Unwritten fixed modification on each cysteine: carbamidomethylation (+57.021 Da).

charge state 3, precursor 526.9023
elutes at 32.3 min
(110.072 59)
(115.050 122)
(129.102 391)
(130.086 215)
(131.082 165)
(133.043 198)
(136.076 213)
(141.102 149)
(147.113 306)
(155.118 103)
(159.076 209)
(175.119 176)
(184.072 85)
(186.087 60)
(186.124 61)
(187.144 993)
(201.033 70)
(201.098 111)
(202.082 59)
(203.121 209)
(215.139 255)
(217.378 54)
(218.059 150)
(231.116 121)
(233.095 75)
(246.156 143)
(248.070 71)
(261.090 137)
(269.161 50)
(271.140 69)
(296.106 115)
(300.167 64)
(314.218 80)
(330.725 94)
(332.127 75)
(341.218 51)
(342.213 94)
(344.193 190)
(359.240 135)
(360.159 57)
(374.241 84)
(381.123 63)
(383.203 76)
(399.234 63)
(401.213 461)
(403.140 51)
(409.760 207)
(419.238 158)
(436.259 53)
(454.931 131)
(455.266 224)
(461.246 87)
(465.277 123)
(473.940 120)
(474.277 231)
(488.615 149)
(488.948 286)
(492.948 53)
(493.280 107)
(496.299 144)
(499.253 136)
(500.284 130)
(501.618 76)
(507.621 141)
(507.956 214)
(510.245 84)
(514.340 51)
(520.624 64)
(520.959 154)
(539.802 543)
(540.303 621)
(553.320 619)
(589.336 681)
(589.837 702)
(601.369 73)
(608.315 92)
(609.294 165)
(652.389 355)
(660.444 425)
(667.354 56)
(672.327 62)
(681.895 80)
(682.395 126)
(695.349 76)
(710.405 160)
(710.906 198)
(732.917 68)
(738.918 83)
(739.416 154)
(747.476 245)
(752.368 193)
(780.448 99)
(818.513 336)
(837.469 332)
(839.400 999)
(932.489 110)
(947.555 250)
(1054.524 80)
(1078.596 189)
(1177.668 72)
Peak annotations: 175.119 y1+, 246.156 y2+, 359.240 y3+, 496.299 y4+, 553.320 y5+, 652.389 y6+, 780.448 y7+, 837.469 y8+, 419.238 y8++, 499.253 y9++, 1054.524 y10+, 609.294 y11++, 115.050 b2+, 202.082 b3+, 342.213 y3-NH3+, 184.072 b3-H2O+, 110.072 Imm-H, 133.043 Imm-C(cam), 136.076 Imm-Y
Peptide call: GGSCYGCGQVGHLAR, probability 99%
Mods: only the fixed ones; Molecular formula: C63H99N23O21S2; Precursor error: +1.5 ppm; Matched intensity: 19%; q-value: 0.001; Protein match: Zinc knuckle domain protein (A0A0F7SHP6); Taxon: Phaffia rhodozyma; Stretches of unproven order: none

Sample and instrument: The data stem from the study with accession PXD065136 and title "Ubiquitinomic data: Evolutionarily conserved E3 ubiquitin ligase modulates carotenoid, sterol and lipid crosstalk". Organism of origin: Phaffia rhodozyma. Conditions of this sample: strain: CBS 6938; material: cells; time: 12 h culture; extract: K-ε-GG ubiquitin remnant peptide enrichment. The peptides come from proteins digested with trypsin. MS instrument: Q Exactive HF-X | fragmentation: HCD.